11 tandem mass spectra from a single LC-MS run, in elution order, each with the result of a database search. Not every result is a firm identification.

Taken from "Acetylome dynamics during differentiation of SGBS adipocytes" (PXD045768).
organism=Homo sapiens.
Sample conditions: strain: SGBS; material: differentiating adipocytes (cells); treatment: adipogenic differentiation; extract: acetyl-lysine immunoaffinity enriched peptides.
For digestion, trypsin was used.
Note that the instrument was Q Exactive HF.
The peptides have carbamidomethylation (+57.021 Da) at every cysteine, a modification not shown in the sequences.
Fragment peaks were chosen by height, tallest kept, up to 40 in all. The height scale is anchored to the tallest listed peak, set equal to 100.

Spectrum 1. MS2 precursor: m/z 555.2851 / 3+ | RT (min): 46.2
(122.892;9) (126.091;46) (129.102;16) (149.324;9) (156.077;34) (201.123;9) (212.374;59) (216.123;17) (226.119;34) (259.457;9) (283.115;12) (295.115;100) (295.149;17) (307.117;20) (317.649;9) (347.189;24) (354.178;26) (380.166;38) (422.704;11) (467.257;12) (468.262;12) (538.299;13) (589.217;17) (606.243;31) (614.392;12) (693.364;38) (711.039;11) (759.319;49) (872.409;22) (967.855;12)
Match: CGAHYK[+42.0106]LVPQQLAH (prob. 0.90)
Elemental formula: C74H114N22O20S | Calculated monoisotopic mass: 1662.8300 Da | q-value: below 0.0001 | Taxon: Homo sapiens
Peak annotations: 295.12 = b5 2+ | 759.32 = b6 | 126.09 = immonium K(ac)-NH3 | 693.36 = y6 | 380.17 = b6 2+ | 156.08 = y1 | 226.12 = y4-NH3 2+ | 354.18 = internal PQQ | 347.19 = y6 2+ | 872.41 = b7 | 589.22 = b5 | 538.30 = internal PQQLA | 468.26 = y4 | 467.26 = internal PQQL

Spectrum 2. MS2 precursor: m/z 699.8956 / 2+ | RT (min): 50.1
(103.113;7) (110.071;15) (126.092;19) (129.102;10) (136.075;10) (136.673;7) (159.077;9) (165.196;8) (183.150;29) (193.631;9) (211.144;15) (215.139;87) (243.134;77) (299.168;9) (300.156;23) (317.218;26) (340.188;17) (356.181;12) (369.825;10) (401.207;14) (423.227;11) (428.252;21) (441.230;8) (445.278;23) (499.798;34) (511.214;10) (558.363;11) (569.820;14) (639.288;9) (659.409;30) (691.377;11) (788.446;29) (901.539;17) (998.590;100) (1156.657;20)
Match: IEGTPLETIQK[+42.0106]K (prob. 0.98)
Elemental formula: C62H107N15O21 | Calculated monoisotopic mass: 1397.7766 Da | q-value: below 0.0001 | Taxon: Homo sapiens
Peak annotations: 998.59 = y8 | 215.14 = a2 | 243.13 = b2 | 499.80 = y8 2+ | 659.41 = y5 | 183.15 = internal PL-CO | 788.45 = y6 | 317.22 = y2 | 300.16 = b3 | 445.28 = y3 | 428.25 = y3-NH3 | 1156.66 = y10 | 126.09 = immonium K(ac)-NH3 | 901.54 = y7 | 340.19 = internal PLE | 211.14 = internal PL | 569.82 = y10-H2O 2+ | 401.21 = b4 | 558.36 = y4 | 691.38 = precursor-NH3 2+ | 129.10 = y1-H2O | 159.08 = internal GT

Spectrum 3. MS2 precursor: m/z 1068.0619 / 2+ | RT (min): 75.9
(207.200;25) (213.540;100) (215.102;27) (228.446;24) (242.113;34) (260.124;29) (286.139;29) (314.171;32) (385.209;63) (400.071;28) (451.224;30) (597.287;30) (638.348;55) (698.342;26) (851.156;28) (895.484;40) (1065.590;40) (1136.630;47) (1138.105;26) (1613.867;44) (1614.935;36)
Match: VDVAVNCAGIAVASK[+42.0106]TYNLK (prob. 0.90)
Elemental formula: C93H155N25O30S | Calculated monoisotopic mass: 2134.1092 Da | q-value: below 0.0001 | Taxon: Homo sapiens
Peak annotations: 385.21 = b4 | 638.35 = y5 | 1136.63 = y10 | 1065.59 = y9 | 895.48 = y7 | 314.17 = b3 | 286.14 = internal DVA | 215.10 = b2

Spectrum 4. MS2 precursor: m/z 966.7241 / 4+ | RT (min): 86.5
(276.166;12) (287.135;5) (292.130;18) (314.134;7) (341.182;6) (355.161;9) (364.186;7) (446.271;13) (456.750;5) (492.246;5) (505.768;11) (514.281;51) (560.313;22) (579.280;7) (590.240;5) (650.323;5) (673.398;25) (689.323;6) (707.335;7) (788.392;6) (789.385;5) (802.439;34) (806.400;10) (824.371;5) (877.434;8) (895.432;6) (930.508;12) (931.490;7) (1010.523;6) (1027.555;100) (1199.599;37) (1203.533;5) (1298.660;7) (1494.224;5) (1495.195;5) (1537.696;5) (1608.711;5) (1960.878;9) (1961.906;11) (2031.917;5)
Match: SLYQSAGVAPESFEYIEAHGTGTK[+42.0106]VGDPQELNGITR (prob. 0.90)
Elemental formula: C169H259N45O59 | Calculated monoisotopic mass: 3862.8650 Da | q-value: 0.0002 | Taxon: Homo sapiens
Peak annotations: 1027.56 = y9 | 514.28 = y9 2+ | 1199.60 = y11 | 802.44 = y7 | 673.40 = y6 | 560.31 = y5 | 292.13 = internal YQ | 446.27 = y4 | 276.17 = y2 | 930.51 = y8 | 505.77 = y9-NH3 2+ | 806.40 = b8 | 355.16 = internal PQE | 877.43 = b9 | 1298.66 = y12 | 579.28 = b5 | 707.34 = b7 | 364.19 = b3 | 314.13 = internal PES | 689.32 = b7-H2O | 788.39 = b8-H2O | 1010.52 = y9-NH3 | 1494.22 = y27 2+ | 650.32 = b6 | 492.25 = b4 | 456.75 = y8-H2O 2+ | 287.14 = internal QSA | 789.39 = b8-NH3

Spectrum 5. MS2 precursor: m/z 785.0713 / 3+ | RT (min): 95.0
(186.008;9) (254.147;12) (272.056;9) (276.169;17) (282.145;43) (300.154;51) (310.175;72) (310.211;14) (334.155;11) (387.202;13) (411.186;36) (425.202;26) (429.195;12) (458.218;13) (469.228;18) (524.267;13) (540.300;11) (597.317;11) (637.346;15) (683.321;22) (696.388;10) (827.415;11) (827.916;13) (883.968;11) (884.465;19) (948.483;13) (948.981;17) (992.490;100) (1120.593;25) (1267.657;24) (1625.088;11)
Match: SAEK[+42.0106]EISLWFKPEELVDYK (prob. 0.98)
Elemental formula: C110H165N23O34 | Calculated monoisotopic mass: 2352.1889 Da | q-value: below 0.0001 | Taxon: Homo sapiens
Peak annotations: 992.49 = y8 | 310.18 = y2 | 300.15 = internal EK[+42.0106] | 282.15 = internal EK[+42.0106]-H2O | 411.19 = internal EK[+42.0106]E-H2O | 425.20 = y3 | 1120.59 = y9 | 1267.66 = y10 | 683.32 = b6-NH3 | 884.47 = y14 2+ isotope | 469.23 = internal PEEL | 948.98 = y15 2+ isotope | 276.17 = internal FK | 637.35 = y5 | 524.27 = y4 | 827.92 = y13 2+ isotope | 387.20 = internal SLW | 948.48 = y15 2+ | 458.22 = b4 | 429.20 = internal EK[+42.0106]E | 883.97 = y14 2+ | 334.16 = internal WF | 827.42 = y13 2+

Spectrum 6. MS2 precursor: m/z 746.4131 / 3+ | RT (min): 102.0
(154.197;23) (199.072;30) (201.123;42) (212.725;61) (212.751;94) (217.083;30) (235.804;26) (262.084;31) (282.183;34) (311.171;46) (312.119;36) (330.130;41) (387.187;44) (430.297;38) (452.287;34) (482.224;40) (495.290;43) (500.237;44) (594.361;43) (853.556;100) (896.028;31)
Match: [+42.0106]-ASEK[+42.0106]PLAAVTCTAPVNIAVIK (prob. 0.60); alternatively other (prob. 0.40)
Peak annotations: 853.56 = y8 | 311.17 = internal PVN | 500.24 = b4 | 387.19 = internal SEK[+42.0106] | 495.29 = internal PVNIA | 594.36 = internal PVNIAV | 330.13 = b3 | 482.22 = b4-H2O | 430.30 = y4 | 312.12 = b3-H2O | 452.29 = internal K[+42.0106]PLA | 282.18 = internal PLA

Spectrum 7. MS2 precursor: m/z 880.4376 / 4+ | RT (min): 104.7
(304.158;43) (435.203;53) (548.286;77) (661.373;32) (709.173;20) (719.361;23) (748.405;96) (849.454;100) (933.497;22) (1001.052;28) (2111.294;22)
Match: KLADQCTGLQGFLVFHSFGGGTGSGFTSLLMER (prob. 0.60); alternatively other (prob. 0.40)
Peak annotations: 849.45 = y7 | 748.41 = y6 | 548.29 = y4 | 435.20 = y3 | 661.37 = y5

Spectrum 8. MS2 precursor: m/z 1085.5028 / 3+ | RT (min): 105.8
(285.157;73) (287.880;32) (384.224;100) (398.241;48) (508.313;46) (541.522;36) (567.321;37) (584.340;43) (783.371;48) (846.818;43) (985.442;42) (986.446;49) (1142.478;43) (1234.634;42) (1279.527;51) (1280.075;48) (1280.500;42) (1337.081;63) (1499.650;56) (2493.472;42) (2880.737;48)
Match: TVVNK[+42.0106]LFEFMHETHDGVQDMACDTFIK (prob. 0.60); alternatively other (prob. 0.40)
Peak annotations: 384.22 = internal VNK[+42.0106] | 285.16 = internal GVQ | 1499.65 = y13 | 986.45 = y8 isotope | 398.24 = internal NK[+42.0106]L | 783.37 = y6 | 508.31 = y4 | 584.34 = b5 | 985.44 = y8

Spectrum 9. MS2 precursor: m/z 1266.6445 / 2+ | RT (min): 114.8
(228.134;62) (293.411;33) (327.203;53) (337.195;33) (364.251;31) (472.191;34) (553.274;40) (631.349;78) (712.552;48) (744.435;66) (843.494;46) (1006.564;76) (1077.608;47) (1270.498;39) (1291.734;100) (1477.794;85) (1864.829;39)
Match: NLVEADYSYWTLAYVISLQGAR (prob. 0.90)
Elemental formula: C117H174N28O35 | Calculated monoisotopic mass: 2531.2696 Da | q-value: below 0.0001 | Taxon: Homo sapiens
Peak annotations: 1291.73 = y12 | 1477.79 = y13 | 631.35 = y6 | 1006.56 = y9 | 744.44 = y7 | 228.13 = b2 | 327.20 = b3 | 1077.61 = y10 | 843.49 = y8

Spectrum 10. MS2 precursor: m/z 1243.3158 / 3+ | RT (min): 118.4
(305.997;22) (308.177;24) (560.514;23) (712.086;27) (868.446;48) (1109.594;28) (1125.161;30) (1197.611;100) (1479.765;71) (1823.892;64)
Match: KLDSLTTSFGFPVGAATLVDEVGVDVAK[+42.0106]HVAEDLGK (prob. 0.60); alternatively other (prob. 0.40)
Peak annotations: 1197.61 = b11 | 1479.77 = y14 | 868.45 = y8 | 1109.59 = y10

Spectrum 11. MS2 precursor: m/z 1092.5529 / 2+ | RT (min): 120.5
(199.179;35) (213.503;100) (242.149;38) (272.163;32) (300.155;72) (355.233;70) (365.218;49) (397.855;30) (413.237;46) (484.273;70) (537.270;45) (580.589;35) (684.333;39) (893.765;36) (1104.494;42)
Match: DAIIAK[+42.0106]LANQAADYFGDAFK (prob. 0.90)
Elemental formula: C100H150N24O31 | Calculated monoisotopic mass: 2183.0899 Da | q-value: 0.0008 | Taxon: Homo sapiens
Peak annotations: 300.16 = b3 | 484.27 = b5 | 355.23 = internal IAK[+42.0106] | 365.22 = y3 | 413.24 = b4 | 537.27 = y5 | 1104.49 = y10 | 684.33 = y6 | 242.15 = internal AK[+42.0106] | 272.16 = a3